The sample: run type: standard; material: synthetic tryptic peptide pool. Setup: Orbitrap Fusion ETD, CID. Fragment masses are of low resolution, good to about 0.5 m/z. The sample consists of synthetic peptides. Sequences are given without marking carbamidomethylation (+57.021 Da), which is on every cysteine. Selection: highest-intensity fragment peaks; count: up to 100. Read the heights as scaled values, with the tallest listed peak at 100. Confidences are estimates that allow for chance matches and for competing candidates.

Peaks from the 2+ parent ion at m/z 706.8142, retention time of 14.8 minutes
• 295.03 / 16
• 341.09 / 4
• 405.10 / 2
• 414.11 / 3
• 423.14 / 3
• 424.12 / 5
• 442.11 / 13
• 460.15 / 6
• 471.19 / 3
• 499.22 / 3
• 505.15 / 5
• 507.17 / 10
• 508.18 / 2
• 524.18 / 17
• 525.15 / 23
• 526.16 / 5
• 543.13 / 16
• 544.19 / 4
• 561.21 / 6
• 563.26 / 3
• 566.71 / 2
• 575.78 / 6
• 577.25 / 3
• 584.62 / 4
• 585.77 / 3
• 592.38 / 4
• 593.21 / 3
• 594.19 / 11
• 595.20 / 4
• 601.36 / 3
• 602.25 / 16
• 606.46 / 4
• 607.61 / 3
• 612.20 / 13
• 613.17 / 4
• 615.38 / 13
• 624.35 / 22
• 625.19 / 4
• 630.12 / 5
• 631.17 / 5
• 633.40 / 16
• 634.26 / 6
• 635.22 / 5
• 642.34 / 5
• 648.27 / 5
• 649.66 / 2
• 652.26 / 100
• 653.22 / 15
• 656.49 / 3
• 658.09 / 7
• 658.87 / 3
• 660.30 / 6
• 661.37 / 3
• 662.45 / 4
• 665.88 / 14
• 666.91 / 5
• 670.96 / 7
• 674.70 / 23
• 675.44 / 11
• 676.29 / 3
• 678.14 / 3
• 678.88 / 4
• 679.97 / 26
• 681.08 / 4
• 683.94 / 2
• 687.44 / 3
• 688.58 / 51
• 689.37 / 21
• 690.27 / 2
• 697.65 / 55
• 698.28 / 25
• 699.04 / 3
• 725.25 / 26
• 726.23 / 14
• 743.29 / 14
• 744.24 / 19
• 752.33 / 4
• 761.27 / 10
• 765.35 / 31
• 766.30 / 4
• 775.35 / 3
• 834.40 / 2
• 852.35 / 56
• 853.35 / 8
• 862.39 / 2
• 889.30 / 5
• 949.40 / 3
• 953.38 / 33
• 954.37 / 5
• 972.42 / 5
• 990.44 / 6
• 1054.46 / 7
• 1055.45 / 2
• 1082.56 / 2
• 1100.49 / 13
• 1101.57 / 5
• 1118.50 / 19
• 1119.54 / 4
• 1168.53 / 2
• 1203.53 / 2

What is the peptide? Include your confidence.
EDNTTSIKTQM(ox)E [near certain]

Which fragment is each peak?
295.03 = y2, 341.09 = b3-H2O, 405.10 = y3-H2O, 423.14 = y3, 442.11 = b4-H2O, 460.15 = b4, 507.17 = y4-NH3, 508.18 = y4-NH3 isotope, 524.18 = y4, 543.13 = b5-H2O, 561.21 = b5, 630.12 = b6-H2O, 633.40 = b11 2+ or y11-H2O 2+, 648.27 = b6, 652.26 = y5, 653.22 = y5 isotope, 697.65 = prec-H2O 2+, 743.29 = b7-H2O, 744.24 = b7-NH3, 761.27 = b7, 765.35 = y6, 766.30 = y6 isotope, 834.40 = y7-H2O, 852.35 = y7, 853.35 = y7 isotope, 889.30 = b8, 953.38 = y8, 954.37 = y8 isotope, 972.42 = b9-H2O, 990.44 = b9, 1054.46 = y9, 1055.45 = y9 isotope, 1100.49 = b10-H2O, 1101.57 = b10-H2O isotope, 1118.50 = b10, 1119.54 = b10 isotope, 1168.53 = y10

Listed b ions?
b4, b5, b6, b7, b8, b9 and b10.

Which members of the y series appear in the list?
y2, y3, y4, y5, y6, y7, y8, y9 and y10.

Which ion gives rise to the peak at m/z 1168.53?
The signal at m/z 1168.53 corresponds to y10, namely the last 10 residues (NTTSIKTQME), charge 1+.

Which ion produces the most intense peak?
The ion y5 accounts for m/z 652.26: the last 5 residues (KTQME), charge 1+.